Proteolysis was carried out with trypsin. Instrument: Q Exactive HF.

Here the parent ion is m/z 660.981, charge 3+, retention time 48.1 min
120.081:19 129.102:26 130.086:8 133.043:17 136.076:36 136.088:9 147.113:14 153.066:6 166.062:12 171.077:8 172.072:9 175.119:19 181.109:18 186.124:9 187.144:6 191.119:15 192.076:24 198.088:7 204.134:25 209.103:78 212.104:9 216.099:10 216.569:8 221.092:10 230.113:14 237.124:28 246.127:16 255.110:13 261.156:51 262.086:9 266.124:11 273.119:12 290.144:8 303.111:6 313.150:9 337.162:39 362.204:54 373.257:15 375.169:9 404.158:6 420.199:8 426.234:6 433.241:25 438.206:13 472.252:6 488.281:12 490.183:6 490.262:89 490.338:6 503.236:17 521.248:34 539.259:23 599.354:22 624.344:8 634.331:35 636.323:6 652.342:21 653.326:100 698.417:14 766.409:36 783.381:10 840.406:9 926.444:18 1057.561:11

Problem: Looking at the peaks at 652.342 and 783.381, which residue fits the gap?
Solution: A difference of 131.039 is observed; it matches methionine (M), residue mass 131.040.

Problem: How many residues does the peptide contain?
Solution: Residues: 19.

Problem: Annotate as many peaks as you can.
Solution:
- 147.113: y1 +K
- 204.134: y2 +G
- 261.156: y3 +G
- 362.204: y4 +T
- 433.241: y5 +A
- 490.262: y6 +G
- 653.326: y7 +Y
- 766.409: y8 +L
- 926.444: y9 +C[Carbamidomethyl]
- 209.103: b2 +AH
- 337.162: b3 +Q
- 438.206: b4 +T
- 539.259: b5 +T
- 652.342: b6 +I
- 783.381: b7 +M
- 840.406: b8 +G
- 129.102: y1-H2O
- 130.086: y1-NH3
- 186.124: y2-H2O
- 472.252: y6-H2O
- 237.124: y6-NH3++
- 420.199: b4-H2O
- 521.248: b5-H2O
- 634.331: b6-H2O
- 181.109: a2
- 624.344: a6
- 172.072: int. GN
- 198.088: int. NT-H2O
- 212.104: int. QT-H2O
- 216.099: int. NT
- 221.092: int. YG
- 230.113: int. QT
- 255.110: int. GNT-H2O
- 262.086: int. TC[Carbamidomethyl]
- 266.124: int. HQ
- 273.119: int. GNT
- 303.111: int. MGN
- 375.169: int. TC[Carbamidomethyl]L
- 404.158: int. MGNT
- 133.043: immonium C(cam)
- 136.076: immonium Y

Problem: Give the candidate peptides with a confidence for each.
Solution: AHQTTIMGNTC[Carbamidomethyl]LYGATGGK
Certainty: secure, 99%

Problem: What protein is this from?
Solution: Glutamate synthase [NADPH] large chain (gltB, B4EXM7, Proteus mirabilis), residues 1318 to 1336.

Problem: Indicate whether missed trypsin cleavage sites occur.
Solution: Zero.

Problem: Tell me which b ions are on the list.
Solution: b2, b3, b4, b5, b6, b7 and b8.

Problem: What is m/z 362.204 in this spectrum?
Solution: What appears at m/z 362.204 is y4, namely the last 4 residues (TGGK), charge 1+.